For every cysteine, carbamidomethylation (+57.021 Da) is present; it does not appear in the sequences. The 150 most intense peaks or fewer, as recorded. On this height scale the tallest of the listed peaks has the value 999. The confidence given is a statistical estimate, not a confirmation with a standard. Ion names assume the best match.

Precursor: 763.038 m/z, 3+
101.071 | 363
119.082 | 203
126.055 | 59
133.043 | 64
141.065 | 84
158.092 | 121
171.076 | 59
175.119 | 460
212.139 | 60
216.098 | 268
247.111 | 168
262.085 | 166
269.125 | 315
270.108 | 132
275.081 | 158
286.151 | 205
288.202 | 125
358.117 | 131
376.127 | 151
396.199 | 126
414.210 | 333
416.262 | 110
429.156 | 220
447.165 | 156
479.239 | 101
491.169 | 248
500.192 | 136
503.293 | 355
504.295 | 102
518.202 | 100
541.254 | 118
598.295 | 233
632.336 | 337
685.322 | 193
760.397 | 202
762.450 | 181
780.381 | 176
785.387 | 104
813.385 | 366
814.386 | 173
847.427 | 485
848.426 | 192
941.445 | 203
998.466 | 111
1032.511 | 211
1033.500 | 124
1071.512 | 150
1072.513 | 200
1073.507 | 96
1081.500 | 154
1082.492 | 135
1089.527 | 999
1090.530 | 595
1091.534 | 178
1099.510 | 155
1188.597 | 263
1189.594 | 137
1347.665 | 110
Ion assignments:
- 1089.527: y10
- 1090.530: y10 iso1
- 847.427: y7
- 175.119: y1
- 813.385: b7
- 101.071: Imm-Q
- 503.293: y4
- 632.336: y5
- 414.210: b3
- 269.125: b2-NH3
- 216.098: int(SQ)
- 1188.597: y11
- 598.295: b5
- 1032.511: y9
- 286.151: b2
- 941.445: b8
- 760.397: y6
- 1072.513: y10-H2O iso1
- 685.322: b6
- 848.426: y7 iso1
- 1091.534: y10 iso2
- 814.386: b7 iso1
- 1099.510: b10
- 1081.500: b10-H2O
- 1071.512: y10-H2O
- 1189.594: y11 iso1
- 396.199: b3-H2O
- 288.202: y2
- 158.092: y1-NH3
- 541.254: b10-H2O++
- 998.466: b9
- 416.262: y3
- 785.387: a7
- 504.295: y4 iso1
- 479.239: y8-H2O++
- 1073.507: y10-H2O iso2
Ranked matches:
* ERQPSSQQGTVGGQSQESQLR: 0.99
PTMs: none
Intensity explained: 75%
Cleavages seen: 17 of 20
Observed mass: 2286.092 Da
Order taken from the database: E1-R2, P4-S5, G13-Q14

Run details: The material is from Rattus norvegicus. Sample details: method: nanoLC-MS/MS, data-dependent acquisition, label-free. Proteolysis was carried out with trypsin.